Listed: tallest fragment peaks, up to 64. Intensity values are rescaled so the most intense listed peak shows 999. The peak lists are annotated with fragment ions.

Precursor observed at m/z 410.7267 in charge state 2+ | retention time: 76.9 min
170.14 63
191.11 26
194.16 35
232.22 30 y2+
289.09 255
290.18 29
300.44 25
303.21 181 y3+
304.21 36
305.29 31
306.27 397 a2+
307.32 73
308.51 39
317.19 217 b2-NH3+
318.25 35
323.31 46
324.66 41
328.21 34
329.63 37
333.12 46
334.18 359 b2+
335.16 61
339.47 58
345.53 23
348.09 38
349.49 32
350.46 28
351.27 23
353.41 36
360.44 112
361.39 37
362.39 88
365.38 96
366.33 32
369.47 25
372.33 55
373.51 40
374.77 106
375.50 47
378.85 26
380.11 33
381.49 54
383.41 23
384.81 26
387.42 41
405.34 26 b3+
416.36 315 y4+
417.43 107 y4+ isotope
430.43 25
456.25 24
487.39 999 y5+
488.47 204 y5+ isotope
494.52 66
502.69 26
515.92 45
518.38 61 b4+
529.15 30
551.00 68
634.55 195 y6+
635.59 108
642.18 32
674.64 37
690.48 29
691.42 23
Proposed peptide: WFALAGR
Certainty: 98%
Chemical formula: C40H57N11O8; Precursor error: -0.4 ppm; Bond coverage: 5 of 6; Stretches of unproven order: G6-R7

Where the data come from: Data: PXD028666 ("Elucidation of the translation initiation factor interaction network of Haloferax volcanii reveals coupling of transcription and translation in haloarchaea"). Organism: Haloferax volcanii. Experimental condition: material: cytoplasmic extract, nickel affinity eluate; extract: His6-tag co-affinity isolation, tryptic digest. Protease used: trypsin. Spectra from LTQ Orbitrap Velos, fragmentation method CID. MS2 resolution: low (0.5 m/z tolerance).